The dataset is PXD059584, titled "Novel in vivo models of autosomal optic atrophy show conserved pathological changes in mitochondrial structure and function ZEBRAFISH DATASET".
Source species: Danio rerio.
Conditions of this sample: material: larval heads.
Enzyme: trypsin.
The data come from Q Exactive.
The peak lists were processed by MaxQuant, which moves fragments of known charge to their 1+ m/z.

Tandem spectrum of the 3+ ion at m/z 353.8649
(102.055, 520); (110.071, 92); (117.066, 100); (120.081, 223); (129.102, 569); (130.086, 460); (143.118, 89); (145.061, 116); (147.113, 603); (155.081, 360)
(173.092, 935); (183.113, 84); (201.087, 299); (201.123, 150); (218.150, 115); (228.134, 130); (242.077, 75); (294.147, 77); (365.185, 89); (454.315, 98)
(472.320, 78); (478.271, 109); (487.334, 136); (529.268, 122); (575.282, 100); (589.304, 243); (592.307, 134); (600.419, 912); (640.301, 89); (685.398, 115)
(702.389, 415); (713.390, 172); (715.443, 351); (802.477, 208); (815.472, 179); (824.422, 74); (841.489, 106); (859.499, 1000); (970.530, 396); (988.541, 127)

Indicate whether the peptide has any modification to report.
The answer is no.

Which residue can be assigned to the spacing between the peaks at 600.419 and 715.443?
A gap of 115.024 fits aspartate (D), residue mass 115.027.

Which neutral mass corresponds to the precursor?
In daltons, 1058.573, from (m/z − 1.00728) × 3.

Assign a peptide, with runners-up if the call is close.
AEGSDIRLAK
Reliability: confident

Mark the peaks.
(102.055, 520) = E immonium; (110.071, 92) = ?; (117.066, 100) = int. GS-CO; (120.081, 223) = ?; (129.102, 569) = y_1-H2O; (130.086, 460) = y_1-NH3; (143.118, 89) = ?; (145.061, 116) = int. GS; (147.113, 603) = y_1; (155.081, 360) = ?
(173.092, 935) = a_2; (183.113, 84) = ?; (201.087, 299) = b_2; (201.123, 150) = y_2-NH3; (218.150, 115) = y_2; (228.134, 130) = ?; (242.077, 75) = ?; (294.147, 77) = ?; (365.185, 89) = ?; (454.315, 98) = int. IRLA
(472.320, 78) = ?; (478.271, 109) = ?; (487.334, 136) = y_4; (529.268, 122) = ?; (575.282, 100) = ?; (589.304, 243) = ?; (592.307, 134) = ?; (600.419, 912) = y_5; (640.301, 89) = ?; (685.398, 115) = ?
(702.389, 415) = ?; (713.390, 172) = ?; (715.443, 351) = y_6; (802.477, 208) = y_7; (815.472, 179) = ?; (824.422, 74) = b_8-H2O; (841.489, 106) = y_8-H2O; (859.499, 1000) = y_8; (970.530, 396) = y_9-H2O; (988.541, 127) = y_9